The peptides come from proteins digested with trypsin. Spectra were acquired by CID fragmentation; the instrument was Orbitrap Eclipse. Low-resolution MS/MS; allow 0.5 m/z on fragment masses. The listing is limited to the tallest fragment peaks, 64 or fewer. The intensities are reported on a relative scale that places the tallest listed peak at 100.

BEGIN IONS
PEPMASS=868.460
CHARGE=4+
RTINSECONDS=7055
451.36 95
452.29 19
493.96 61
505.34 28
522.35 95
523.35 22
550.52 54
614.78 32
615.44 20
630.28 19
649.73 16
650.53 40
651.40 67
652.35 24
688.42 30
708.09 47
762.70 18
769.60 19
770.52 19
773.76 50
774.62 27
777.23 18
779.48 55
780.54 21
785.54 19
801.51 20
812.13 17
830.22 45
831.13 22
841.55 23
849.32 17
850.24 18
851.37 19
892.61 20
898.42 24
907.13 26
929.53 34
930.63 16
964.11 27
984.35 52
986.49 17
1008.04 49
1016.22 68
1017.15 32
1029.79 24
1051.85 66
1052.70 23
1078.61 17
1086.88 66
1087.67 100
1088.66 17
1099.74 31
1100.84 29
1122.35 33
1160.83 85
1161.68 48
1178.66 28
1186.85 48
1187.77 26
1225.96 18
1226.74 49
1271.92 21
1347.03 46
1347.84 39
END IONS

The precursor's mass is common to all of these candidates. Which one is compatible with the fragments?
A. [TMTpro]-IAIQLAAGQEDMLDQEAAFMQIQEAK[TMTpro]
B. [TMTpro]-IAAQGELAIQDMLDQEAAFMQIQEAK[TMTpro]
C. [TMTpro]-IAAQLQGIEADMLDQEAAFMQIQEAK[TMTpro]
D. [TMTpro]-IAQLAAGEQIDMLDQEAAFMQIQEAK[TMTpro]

The answer is [TMTpro]-IAAQLQGIEADMLDQEAAFMQIQEAK[TMTpro], option C. Tally of matched b and y ions: 10 for A, 11 for B, 18 for C and 14 for D.

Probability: 99%
Explained peaks: 451.36 y1; 522.35 y2; 1160.83 b19²⁺; 1016.22 b16²⁺; 651.40 y3; 1086.88 y16²⁺ or b18²⁺; 1051.85 b17²⁺; 779.48 y4; 1186.85 y18²⁺; 1347.03 b22²⁺; 830.22 b13²⁺; 929.53 b6; 1122.35 y17²⁺; 1099.74 b8; 688.42 b4; 505.34 y2-NH3; 907.13 y13²⁺; 652.35 y3 M+1; 523.35 y2 M+1; 1271.92 y20²⁺; 780.54 y4 M+1; 892.61 y5; 801.51 b5; 785.54 y11²⁺; 452.29 y1 M+1; 986.49 b7; 930.63 b6 M+1